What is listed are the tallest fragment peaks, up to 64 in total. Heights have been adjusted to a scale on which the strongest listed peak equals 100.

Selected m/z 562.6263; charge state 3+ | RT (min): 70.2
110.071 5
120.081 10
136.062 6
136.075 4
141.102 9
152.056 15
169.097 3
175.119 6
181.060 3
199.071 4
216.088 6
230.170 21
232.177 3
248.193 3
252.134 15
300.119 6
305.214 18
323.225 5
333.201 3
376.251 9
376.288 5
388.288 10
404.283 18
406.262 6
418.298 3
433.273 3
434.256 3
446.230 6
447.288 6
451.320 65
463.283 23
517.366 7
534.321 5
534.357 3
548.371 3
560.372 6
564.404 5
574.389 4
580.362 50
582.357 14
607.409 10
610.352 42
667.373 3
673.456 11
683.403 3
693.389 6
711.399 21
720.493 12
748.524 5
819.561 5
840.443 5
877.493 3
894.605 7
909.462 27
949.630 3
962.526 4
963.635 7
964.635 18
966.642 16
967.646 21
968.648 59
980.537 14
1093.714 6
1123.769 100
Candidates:
1. (+304.21)-TGFTES(+79.97)VEK(+304.21) (0.99)
Modifications: a TMTpro tag on the N-terminus, phosphorylation on S6 and a TMTpro tag on K9; Molecular formula: C59[13C]14H119N12[15N]4O26P; Monoisotopic mass: 1684.8570 Da; Mass error: +0.0 ppm; Intensity explained: 36%; Bonds covered: 7 of 8; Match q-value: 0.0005; From protein: Pericentriolar material 1 protein (Pcm1, Q9R0L6); Protein's organism: Mus musculus; Precursor neutral mass: 1684.857 Da; Residues the ladder does not order: S6-V7
Peak assignments:
immonium F 120.081
intact tag 305.214
b(1) 406.262
y(1) 451.320
b(2) 463.283
y(2) 580.362
a(3) 582.357
b(3) 610.352
a(4) 683.403
b(4)-H2O 693.389
b(4) 711.399
b(5) 840.443
y(5)-H3PO4 877.493
b(6)-H3PO4 909.462

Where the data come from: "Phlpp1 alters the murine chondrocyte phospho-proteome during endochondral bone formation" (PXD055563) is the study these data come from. This one is from Mus musculus. Sample details: material: chondrocytes; extract: phosphopeptide enriched (Fe-NTA); fraction: 07. Digestion was done with trypsin. Instrument = Orbitrap Fusion Lumos.